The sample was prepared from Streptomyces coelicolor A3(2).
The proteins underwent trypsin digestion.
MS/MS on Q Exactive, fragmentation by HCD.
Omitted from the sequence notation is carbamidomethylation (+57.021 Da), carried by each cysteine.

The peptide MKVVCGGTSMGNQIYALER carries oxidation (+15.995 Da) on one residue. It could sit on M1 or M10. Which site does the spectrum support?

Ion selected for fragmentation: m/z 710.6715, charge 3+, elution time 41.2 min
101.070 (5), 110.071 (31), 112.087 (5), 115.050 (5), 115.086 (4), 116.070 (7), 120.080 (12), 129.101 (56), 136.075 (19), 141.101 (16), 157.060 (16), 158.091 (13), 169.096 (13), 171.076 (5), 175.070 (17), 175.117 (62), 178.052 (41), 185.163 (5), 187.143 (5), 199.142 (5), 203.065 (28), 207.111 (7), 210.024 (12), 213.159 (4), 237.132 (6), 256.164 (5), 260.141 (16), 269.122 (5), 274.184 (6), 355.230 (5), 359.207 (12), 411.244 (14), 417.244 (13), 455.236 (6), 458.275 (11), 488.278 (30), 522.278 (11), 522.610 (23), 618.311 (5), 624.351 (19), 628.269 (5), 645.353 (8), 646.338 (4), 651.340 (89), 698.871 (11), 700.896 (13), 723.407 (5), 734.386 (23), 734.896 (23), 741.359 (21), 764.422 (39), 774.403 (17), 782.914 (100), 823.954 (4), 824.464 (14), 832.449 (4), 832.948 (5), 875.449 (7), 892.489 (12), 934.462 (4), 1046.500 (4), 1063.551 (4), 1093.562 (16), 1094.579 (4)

Ion(s) b2 at 260.141, b3 at 359.207 and b4 at 458.275: match for M10, no match for M1. With the modification at M10, the peptide reads MKVVCGGTSM[Oxidation]GNQIYALER.

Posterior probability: 99%
What each peak is: 651.340 y5 | 175.117 y1 | 764.422 y6 | 488.278 y4 | 136.075 imm. Y | 260.141 b2 | 158.091 y1-NH3 | 417.244 y3 | 359.207 b3 | 892.489 y7 | 458.275 b4 | 875.449 y7-NH3 | 101.070 imm. Q | 618.311 b5 | 112.087 imm. R-NH3 | 1063.551 y9